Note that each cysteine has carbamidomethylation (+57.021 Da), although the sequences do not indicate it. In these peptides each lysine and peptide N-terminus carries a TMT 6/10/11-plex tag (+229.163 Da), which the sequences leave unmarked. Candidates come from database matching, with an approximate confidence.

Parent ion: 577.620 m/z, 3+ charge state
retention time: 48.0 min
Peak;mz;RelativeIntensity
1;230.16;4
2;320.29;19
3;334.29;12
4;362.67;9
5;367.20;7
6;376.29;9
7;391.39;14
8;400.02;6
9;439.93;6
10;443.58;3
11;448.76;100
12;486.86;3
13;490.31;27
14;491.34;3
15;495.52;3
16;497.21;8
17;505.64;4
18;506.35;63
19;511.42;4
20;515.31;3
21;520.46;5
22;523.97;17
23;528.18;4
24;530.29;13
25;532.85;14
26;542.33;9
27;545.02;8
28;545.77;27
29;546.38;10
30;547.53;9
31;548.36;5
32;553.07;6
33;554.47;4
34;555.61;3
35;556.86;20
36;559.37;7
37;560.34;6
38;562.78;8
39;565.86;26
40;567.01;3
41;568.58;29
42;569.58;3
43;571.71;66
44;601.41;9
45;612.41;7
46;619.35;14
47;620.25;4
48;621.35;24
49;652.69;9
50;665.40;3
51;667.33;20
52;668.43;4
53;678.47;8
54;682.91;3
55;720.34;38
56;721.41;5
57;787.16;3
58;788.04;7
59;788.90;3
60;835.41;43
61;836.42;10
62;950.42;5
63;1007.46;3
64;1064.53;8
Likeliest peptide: HYHGGN[Deamidated]DTENK
Confidence in the match: 98%
Modified residues: deamidation on N6
Molecular formula: C68[13C]8H113N19[15N]2O25
Matched intensity: 69%
Taxon: Rattus norvegicus
Peak identities: 448.76 (b6++), 571.71 (prec-H2O+++), 506.35 (b7++), 835.41 (y5), 720.34 (y4), 490.31 (y2), 621.35 (b9++), 667.33 (b3), 556.86 (b8++), 523.97 (y8-H2O++), 391.39 (b5++), 532.85 (y8++), 619.35 (y3), 530.29 (b2), 334.29 (b3++), 836.42 (y5 iso1), 362.67 (b4++), 601.41 (y9++), 376.29 (y1), 1064.53 (y8), 497.21 (b7-H2O++), 678.47 (b10++), 367.20 (b1), 721.41 (y4 iso1), 950.42 (y6), 668.43 (b3 iso1), 620.25 (y3 iso1), 682.91 (y10++), 1007.46 (y7), 491.34 (y2 iso1)

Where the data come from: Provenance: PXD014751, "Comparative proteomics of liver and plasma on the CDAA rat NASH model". organism=Rattus norvegicus. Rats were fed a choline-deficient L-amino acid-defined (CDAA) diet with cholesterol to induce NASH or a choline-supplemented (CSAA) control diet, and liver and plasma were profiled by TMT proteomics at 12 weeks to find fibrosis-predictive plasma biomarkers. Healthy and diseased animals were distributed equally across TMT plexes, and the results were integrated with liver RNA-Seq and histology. Experimental condition: strain: Han Wistar (RjHan:WI); time: 12 weeks on diet; diet: CDAA and CSAA animals mixed in one TMT plex. Peptides were produced with trypsin as the protease. Fragmentation by CID; spectra measured on Orbitrap Fusion Lumos. Fragment tolerance: 0.5 m/z.